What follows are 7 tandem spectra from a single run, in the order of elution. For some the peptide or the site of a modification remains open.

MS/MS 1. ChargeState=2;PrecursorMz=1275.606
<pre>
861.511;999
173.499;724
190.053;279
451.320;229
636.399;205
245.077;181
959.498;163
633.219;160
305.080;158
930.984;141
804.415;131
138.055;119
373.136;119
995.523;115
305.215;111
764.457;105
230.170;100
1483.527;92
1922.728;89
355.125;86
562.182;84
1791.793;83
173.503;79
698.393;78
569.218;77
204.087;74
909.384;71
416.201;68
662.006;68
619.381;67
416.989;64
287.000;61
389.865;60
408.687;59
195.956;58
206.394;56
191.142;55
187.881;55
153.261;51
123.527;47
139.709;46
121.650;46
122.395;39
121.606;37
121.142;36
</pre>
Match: [+42.0106]-M[+15.9949]DEQAGPGVFFSNNHPGAGGAK[+304.2071]
Probability correct: 90%
Identified fragments:
<pre>
861.511;999 = y7
173.499;724 = ?
190.053;279 = b1
451.320;229 = y1
636.399;205 = y4
245.077;181 = internal DE
959.498;163 = y17^2+
633.219;160 = b5
305.080;158 = b2
930.984;141 = y16^2+
804.415;131 = y13^2+
138.055;119 = ?
373.136;119 = internal DEQ
995.523;115 = ?
305.215;111 = whole tag
764.457;105 = y6
230.170;100 = ?
1483.527;92 = ?
1922.728;89 = ?
355.125;86 = internal DEQ-H2O
562.182;84 = b4
1791.793;83 = ?
173.503;79 = ?
698.393;78 = ?
569.218;77 = b5-CH4SO
204.087;74 = ?
909.384;71 = ?
416.201;68 = ?
662.006;68 = ?
619.381;67 = ?
416.989;64 = ?
287.000;61 = ?
389.865;60 = ?
408.687;59 = ?
195.956;58 = ?
206.394;56 = ?
191.142;55 = ?
187.881;55 = ?
153.261;51 = ?
123.527;47 = ?
139.709;46 = ?
121.650;46 = ?
122.395;39 = ?
121.606;37 = ?
121.142;36 = ?
</pre>

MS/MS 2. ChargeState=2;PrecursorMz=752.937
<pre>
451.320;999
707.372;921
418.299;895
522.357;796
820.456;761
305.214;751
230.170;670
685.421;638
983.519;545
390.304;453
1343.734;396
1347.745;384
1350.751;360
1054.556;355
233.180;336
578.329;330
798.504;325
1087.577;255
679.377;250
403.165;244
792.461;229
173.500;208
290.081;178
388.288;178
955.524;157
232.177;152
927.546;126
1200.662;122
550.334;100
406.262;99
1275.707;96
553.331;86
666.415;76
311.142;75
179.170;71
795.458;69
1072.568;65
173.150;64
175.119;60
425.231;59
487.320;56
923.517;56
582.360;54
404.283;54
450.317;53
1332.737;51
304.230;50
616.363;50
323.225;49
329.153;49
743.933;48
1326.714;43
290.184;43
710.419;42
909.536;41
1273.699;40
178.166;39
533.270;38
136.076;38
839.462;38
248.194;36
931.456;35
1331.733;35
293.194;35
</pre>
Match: [+304.2071]-LC[+57.0215]ELYAK[+304.2071]
Probability correct: 60%
Other contenders: [+304.2071]-IC[+57.0215]ELYAK[+304.2071], 40%
These differ only by I and L, which have the same mass.
Identified fragments, taking the likeliest candidate:
<pre>
451.320;999 = y1
707.372;921 = b3
418.299;895 = b1
522.357;796 = y2
820.456;761 = b4
305.214;751 = whole tag
230.170;670 = ?
685.421;638 = y3
983.519;545 = b5
390.304;453 = a1
1343.734;396 = ?
1347.745;384 = ?
1350.751;360 = ?
1054.556;355 = b6
233.180;336 = ?
578.329;330 = b2
798.504;325 = y4
1087.577;255 = y6
679.377;250 = a3
403.165;244 = internal C[+57.0215]EL
792.461;229 = a4
173.500;208 = ?
290.081;178 = internal C[+57.0215]E
388.288;178 = ?
955.524;157 = a5
232.177;152 = ?
927.546;126 = y5
1200.662;122 = ?
550.334;100 = a2
406.262;99 = ?
1275.707;96 = ?
553.331;86 = ?
666.415;76 = ?
311.142;75 = ?
179.170;71 = ?
795.458;69 = ?
1072.568;65 = ?
173.150;64 = ?
175.119;60 = ?
425.231;59 = ?
487.320;56 = ?
923.517;56 = ?
582.360;54 = ?
404.283;54 = ?
450.317;53 = ?
1332.737;51 = ?
304.230;50 = ?
616.363;50 = ?
323.225;49 = ?
329.153;49 = ?
743.933;48 = precursor-H2O^2+
1326.714;43 = ?
290.184;43 = ?
710.419;42 = ?
909.536;41 = y5-H2O
1273.699;40 = ?
178.166;39 = ?
533.270;38 = ?
136.076;38 = Imm-Y
839.462;38 = ?
248.194;36 = ?
931.456;35 = ?
1331.733;35 = ?
293.194;35 = ?
</pre>

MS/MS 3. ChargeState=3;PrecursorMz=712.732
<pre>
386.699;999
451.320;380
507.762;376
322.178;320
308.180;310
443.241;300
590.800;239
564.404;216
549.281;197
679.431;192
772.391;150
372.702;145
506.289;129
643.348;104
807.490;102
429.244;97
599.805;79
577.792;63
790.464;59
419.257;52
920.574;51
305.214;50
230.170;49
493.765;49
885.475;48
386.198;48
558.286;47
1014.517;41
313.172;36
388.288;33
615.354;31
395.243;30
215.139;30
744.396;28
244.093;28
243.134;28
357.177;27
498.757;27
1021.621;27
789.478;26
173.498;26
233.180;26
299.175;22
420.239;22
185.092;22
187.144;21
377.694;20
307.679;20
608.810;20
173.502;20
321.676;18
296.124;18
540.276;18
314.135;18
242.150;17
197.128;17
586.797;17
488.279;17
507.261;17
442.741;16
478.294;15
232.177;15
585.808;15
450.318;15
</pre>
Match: [+304.2071]-NSHEIETTLQDIK[+304.2071]
Probability correct: 99%
Protein: Spectrin alpha chain, erythrocytic 1 (Spta1, D4A678); Species: Rattus norvegicus
Identified fragments:
<pre>
386.699;999 = b4^2+
451.320;380 = y1
507.762;376 = b6^2+
322.178;320 = b3^2+
308.180;310 = ?
443.241;300 = b5^2+
590.800;239 = ?
564.404;216 = y2
549.281;197 = b7-H2O^2+
679.431;192 = y3
772.391;150 = b4
372.702;145 = ?
506.289;129 = b2
643.348;104 = b3
807.490;102 = y4
429.244;97 = ?
599.805;79 = b8-H2O^2+
577.792;63 = ?
790.464;59 = y4-NH3
419.257;52 = b1
920.574;51 = y5
305.214;50 = whole tag
230.170;49 = ?
493.765;49 = ?
885.475;48 = b5
386.198;48 = ?
558.286;47 = b7^2+
1014.517;41 = b6
313.172;36 = b3-H2O^2+
388.288;33 = ?
615.354;31 = a3
395.243;30 = y4-H2O^2+
215.139;30 = internal TL
744.396;28 = a4
244.093;28 = internal QD
243.134;28 = internal EI
357.177;27 = internal LQD
498.757;27 = b6-H2O^2+
1021.621;27 = y6
789.478;26 = y4-H2O
173.498;26 = ?
233.180;26 = ?
299.175;22 = ?
420.239;22 = ?
185.092;22 = ?
187.144;21 = internal TL-CO
377.694;20 = b4-H2O^2+
307.679;20 = ?
608.810;20 = b8^2+
173.502;20 = ?
321.676;18 = ?
296.124;18 = ?
540.276;18 = ?
314.135;18 = ?
242.150;17 = internal LQ
197.128;17 = internal TL-H2O
586.797;17 = ?
488.279;17 = b2-H2O
507.261;17 = ?
442.741;16 = ?
478.294;15 = a2
232.177;15 = ?
585.808;15 = ?
450.318;15 = ?
</pre>

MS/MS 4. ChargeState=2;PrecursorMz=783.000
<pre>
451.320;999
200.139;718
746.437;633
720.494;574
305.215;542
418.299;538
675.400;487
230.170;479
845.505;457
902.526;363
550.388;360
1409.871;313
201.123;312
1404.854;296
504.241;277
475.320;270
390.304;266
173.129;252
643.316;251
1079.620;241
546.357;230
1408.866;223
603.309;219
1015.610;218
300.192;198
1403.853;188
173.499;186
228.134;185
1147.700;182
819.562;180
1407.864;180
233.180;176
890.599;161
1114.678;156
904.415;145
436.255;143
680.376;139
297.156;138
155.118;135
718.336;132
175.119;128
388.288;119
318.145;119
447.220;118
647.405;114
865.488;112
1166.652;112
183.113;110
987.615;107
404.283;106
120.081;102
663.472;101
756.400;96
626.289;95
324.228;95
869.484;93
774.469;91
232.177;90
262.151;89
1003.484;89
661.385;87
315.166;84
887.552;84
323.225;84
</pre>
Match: [+304.2071]-QLEVILNK[+304.2071]
Probability correct: 60%
Other contenders: [+304.2071]-IQEVILNK[+304.2071], 20%; [+304.2071]-QIEVILNK[+304.2071], 15%
Identified fragments, taking the likeliest candidate:
<pre>
451.320;999 = y1
200.139;718 = ?
746.437;633 = ?
720.494;574 = ?
305.215;542 = whole tag
418.299;538 = ?
675.400;487 = b3
230.170;479 = ?
845.505;457 = ?
902.526;363 = ?
550.388;360 = ?
1409.871;313 = ?
201.123;312 = ?
1404.854;296 = ?
504.241;277 = ?
475.320;270 = ?
390.304;266 = ?
173.129;252 = ?
643.316;251 = ?
1079.620;241 = ?
546.357;230 = b2
1408.866;223 = ?
603.309;219 = ?
1015.610;218 = ?
300.192;198 = ?
1403.853;188 = ?
173.499;186 = ?
228.134;185 = ?
1147.700;182 = ?
819.562;180 = ?
1407.864;180 = ?
233.180;176 = ?
890.599;161 = y5
1114.678;156 = b7
904.415;145 = ?
436.255;143 = ?
680.376;139 = ?
297.156;138 = ?
155.118;135 = ?
718.336;132 = ?
175.119;128 = ?
388.288;119 = ?
318.145;119 = ?
447.220;118 = ?
647.405;114 = a3
865.488;112 = ?
1166.652;112 = ?
183.113;110 = ?
987.615;107 = ?
404.283;106 = ?
120.081;102 = ?
663.472;101 = ?
756.400;96 = ?
626.289;95 = ?
324.228;95 = ?
869.484;93 = ?
774.469;91 = b4
232.177;90 = ?
262.151;89 = ?
1003.484;89 = ?
661.385;87 = ?
315.166;84 = ?
887.552;84 = b5
323.225;84 = ?
</pre>

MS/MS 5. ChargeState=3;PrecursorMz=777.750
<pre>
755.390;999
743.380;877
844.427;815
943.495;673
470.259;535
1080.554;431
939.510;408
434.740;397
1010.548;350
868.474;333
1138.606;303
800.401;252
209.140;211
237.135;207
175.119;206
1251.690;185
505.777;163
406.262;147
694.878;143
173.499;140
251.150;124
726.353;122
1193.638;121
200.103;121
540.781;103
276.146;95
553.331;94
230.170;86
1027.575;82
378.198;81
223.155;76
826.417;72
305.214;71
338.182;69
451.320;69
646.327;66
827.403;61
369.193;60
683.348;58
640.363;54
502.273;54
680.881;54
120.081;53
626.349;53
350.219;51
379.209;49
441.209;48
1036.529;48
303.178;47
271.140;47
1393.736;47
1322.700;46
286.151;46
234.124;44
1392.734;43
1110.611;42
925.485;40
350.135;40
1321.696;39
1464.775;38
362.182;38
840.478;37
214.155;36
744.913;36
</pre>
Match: [+304.2071]-TFSDLAAQLHVTPGSAQQR
Probability correct: 99%
Protein: Bcl2-like 2 (Bcl2l2, A0ABK0KYJ0); Species: Rattus norvegicus
Identified fragments:
<pre>
755.390;999 = b4
743.380;877 = y7
844.427;815 = y8
943.495;673 = y9
470.259;535 = ?
1080.554;431 = y10
939.510;408 = b6
434.740;397 = ?
1010.548;350 = b7
868.474;333 = b5
1138.606;303 = b8
800.401;252 = ?
209.140;211 = internal HV-CO
237.135;207 = internal HV
175.119;206 = y1
1251.690;185 = b9
505.777;163 = ?
406.262;147 = b1
694.878;143 = b10^2+
173.499;140 = ?
251.150;124 = internal LH
726.353;122 = y7-NH3
1193.638;121 = y11
200.103;121 = internal AQ
540.781;103 = y10^2+
276.146;95 = ?
553.331;94 = b2
230.170;86 = ?
1027.575;82 = ?
378.198;81 = ?
223.155;76 = internal LH-CO
826.417;72 = y8-H2O
305.214;71 = whole tag
338.182;69 = internal HVT
451.320;69 = ?
646.327;66 = y6
827.403;61 = y8-NH3
369.193;60 = ?
683.348;58 = ?
640.363;54 = b3
502.273;54 = y4
680.881;54 = ?
120.081;53 = Imm-F
626.349;53 = ?
350.219;51 = internal LHV
379.209;49 = internal QLH
441.209;48 = internal PGSAQ
1036.529;48 = ?
303.178;47 = y2
271.140;47 = internal AAQ
1393.736;47 = y13 isotope
1322.700;46 = y12 isotope
286.151;46 = y2-NH3
234.124;44 = ?
1392.734;43 = y13
1110.611;42 = a8
925.485;40 = y9-H2O
350.135;40 = internal FSD
1321.696;39 = y12
1464.775;38 = ?
362.182;38 = ?
840.478;37 = a5
214.155;36 = ?
744.913;36 = ?
</pre>

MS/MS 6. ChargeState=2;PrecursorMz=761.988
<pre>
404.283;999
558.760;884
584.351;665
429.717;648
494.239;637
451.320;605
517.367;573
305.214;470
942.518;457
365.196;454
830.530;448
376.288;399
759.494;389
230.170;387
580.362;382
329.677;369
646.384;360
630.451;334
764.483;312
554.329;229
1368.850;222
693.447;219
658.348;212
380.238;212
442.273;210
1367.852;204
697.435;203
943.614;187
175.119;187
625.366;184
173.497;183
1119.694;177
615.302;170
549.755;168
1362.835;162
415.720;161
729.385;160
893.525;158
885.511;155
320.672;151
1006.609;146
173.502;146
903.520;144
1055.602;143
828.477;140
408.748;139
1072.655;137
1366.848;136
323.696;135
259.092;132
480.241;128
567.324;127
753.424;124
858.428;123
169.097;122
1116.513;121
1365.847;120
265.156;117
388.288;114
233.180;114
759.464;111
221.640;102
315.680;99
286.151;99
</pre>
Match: [+304.2071]-VLLEAIEK[+304.2071]
Probability correct: 99%
Protein: Pre-mRNA-processing factor 39 (Prpf39, D4A5S9); Species: Rattus norvegicus
Identified fragments:
<pre>
404.283;999 = b1
558.760;884 = ?
584.351;665 = ?
429.717;648 = ?
494.239;637 = ?
451.320;605 = y1
517.367;573 = b2
305.214;470 = whole tag
942.518;457 = ?
365.196;454 = ?
830.530;448 = b5
376.288;399 = a1
759.494;389 = b4
230.170;387 = ?
580.362;382 = y2
329.677;369 = ?
646.384;360 = ?
630.451;334 = b3
764.483;312 = y4
554.329;229 = ?
1368.850;222 = ?
693.447;219 = y3
658.348;212 = ?
380.238;212 = ?
442.273;210 = ?
1367.852;204 = ?
697.435;203 = ?
943.614;187 = b6
175.119;187 = ?
625.366;184 = ?
173.497;183 = ?
1119.694;177 = y7
615.302;170 = ?
549.755;168 = ?
1362.835;162 = ?
415.720;161 = ?
729.385;160 = ?
893.525;158 = y5
885.511;155 = ?
320.672;151 = ?
1006.609;146 = y6
173.502;146 = ?
903.520;144 = ?
1055.602;143 = ?
828.477;140 = ?
408.748;139 = ?
1072.655;137 = b7
1366.848;136 = ?
323.696;135 = ?
259.092;132 = ?
480.241;128 = ?
567.324;127 = ?
753.424;124 = ?
858.428;123 = ?
169.097;122 = ?
1116.513;121 = ?
1365.847;120 = ?
265.156;117 = ?
388.288;114 = ?
233.180;114 = ?
759.464;111 = ?
221.640;102 = ?
315.680;99 = ?
286.151;99 = ?
</pre>

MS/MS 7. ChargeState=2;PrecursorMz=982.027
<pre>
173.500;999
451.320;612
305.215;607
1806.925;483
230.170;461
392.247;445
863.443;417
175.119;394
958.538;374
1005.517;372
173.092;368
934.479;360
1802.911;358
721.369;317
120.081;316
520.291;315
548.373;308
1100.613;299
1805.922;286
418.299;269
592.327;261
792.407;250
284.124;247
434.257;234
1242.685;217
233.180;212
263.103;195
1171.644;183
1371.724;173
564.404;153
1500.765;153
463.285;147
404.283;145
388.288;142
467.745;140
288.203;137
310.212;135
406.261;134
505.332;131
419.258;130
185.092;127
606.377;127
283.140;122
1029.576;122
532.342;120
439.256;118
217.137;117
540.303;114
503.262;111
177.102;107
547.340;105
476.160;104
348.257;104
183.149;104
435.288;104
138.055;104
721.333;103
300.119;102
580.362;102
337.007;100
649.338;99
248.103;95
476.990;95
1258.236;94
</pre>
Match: [+304.2071]-SAEEAAAAPLVETMLR
Probability correct: 99%
Identified fragments:
<pre>
173.500;999 = ?
451.320;612 = ?
305.215;607 = whole tag
1806.925;483 = ?
230.170;461 = ?
392.247;445 = b1
863.443;417 = b6
175.119;394 = y1
958.538;374 = y8
1005.517;372 = b8
173.092;368 = ?
934.479;360 = b7
1802.911;358 = ?
721.369;317 = b4
120.081;316 = ?
520.291;315 = y4
548.373;308 = ?
1100.613;299 = y10
1805.922;286 = ?
418.299;269 = ?
592.327;261 = b3
792.407;250 = b5
284.124;247 = ?
434.257;234 = ?
1242.685;217 = y12
233.180;212 = ?
263.103;195 = ?
1171.644;183 = y11
1371.724;173 = y13
564.404;153 = ?
1500.765;153 = y14
463.285;147 = b2
404.283;145 = ?
388.288;142 = ?
467.745;140 = ?
288.203;137 = y2
310.212;135 = internal PLV
406.261;134 = ?
505.332;131 = ?
419.258;130 = ?
185.092;127 = ?
606.377;127 = ?
283.140;122 = ?
1029.576;122 = y9
532.342;120 = ?
439.256;118 = internal PLVE
217.137;117 = ?
540.303;114 = internal PLVET
503.262;111 = y4-NH3
177.102;107 = ?
547.340;105 = ?
476.160;104 = ?
348.257;104 = ?
183.149;104 = ?
435.288;104 = a2
138.055;104 = ?
721.333;103 = ?
300.119;102 = ?
580.362;102 = ?
337.007;100 = ?
649.338;99 = y5
248.103;95 = ?
476.990;95 = ?
1258.236;94 = ?
</pre>

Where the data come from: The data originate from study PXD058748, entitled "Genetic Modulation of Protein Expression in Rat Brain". Species of origin: Rattus norvegicus. The sample: material: whole brain. The proteins had been digested by trypsin. Fragmentation by HCD; spectra measured on Orbitrap Fusion.